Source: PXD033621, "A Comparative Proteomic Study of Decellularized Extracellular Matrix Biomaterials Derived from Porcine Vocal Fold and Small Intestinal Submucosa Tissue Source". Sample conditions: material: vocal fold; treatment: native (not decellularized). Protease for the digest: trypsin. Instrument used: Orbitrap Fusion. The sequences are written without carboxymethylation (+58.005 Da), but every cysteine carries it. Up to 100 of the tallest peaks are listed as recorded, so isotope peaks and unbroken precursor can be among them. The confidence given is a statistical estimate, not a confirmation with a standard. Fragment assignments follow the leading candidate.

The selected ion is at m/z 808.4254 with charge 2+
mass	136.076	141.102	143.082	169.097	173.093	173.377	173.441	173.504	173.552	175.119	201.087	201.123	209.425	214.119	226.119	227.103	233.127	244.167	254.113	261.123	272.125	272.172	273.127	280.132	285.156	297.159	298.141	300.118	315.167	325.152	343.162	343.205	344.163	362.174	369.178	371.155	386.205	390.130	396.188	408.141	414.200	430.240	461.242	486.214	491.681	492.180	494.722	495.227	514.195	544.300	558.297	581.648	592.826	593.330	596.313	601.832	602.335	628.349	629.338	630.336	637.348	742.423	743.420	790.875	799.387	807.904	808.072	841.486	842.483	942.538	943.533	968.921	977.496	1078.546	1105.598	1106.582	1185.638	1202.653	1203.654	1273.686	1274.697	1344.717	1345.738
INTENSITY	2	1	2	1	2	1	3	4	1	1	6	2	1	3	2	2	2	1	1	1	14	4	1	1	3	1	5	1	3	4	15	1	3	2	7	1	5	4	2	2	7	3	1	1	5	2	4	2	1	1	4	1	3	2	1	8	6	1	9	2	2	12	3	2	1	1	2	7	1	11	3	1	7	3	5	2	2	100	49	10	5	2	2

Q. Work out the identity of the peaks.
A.
175.12: y1 +R
272.17: y2 +P
343.21: y3 +A
430.24: y4 +S
558.30: y5 +Q
629.34: y6 +A
742.42: y7 +L
841.49: y8 +V
942.54: y9 +T
1105.60: y10 +Y
1202.65: y11 +P
601.83: y11^2+
1273.69: y12 +A
637.35: y12^2+
1344.72: y13 +A
201.09: b2 +AE
272.13: b3 +A
343.16: b4 +A
414.20: b5 +A
544.30: y10-H2O^2+
1185.64: y11-NH3
592.83: y11-H2O^2+
628.35: y12-H2O^2+
254.11: b3-H2O
325.15: b4-H2O
396.19: b5-H2O
173.09: a2
315.17: a4
386.21: a5
141.10: internal-AP-CO
143.08: internal-AA
169.10: internal-AP
201.12: internal-TV
214.12: internal-AAA
233.13: internal-PY-CO
261.12: internal-PY
344.16: internal-PYT-H2O
362.17: internal-PYT
461.24: internal-PYTV
136.08: Y immonium
273.13: b3 isotope
593.33: y11-H2O^2+ isotope
602.34: y11^2+ isotope
630.34: y6 isotope
743.42: y7 isotope
842.48: y8 isotope
1203.65: y11 isotope
1274.70: y12 isotope

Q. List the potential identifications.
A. AEAAAPYTVLAQSAPR
Probability: 99%

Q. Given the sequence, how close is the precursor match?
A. Calculated m/z 808.4256 implies an error of -0.2 ppm.

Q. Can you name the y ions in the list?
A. y1, y2, y3, y4, y5, y6, y7, y8, y9, y10, y11, y12 and y13.

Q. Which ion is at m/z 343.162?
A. What appears at m/z 343.162 is b4, namely the first 4 residues (AEAA), charge 1+.

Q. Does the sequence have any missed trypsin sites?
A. No missed cleavages.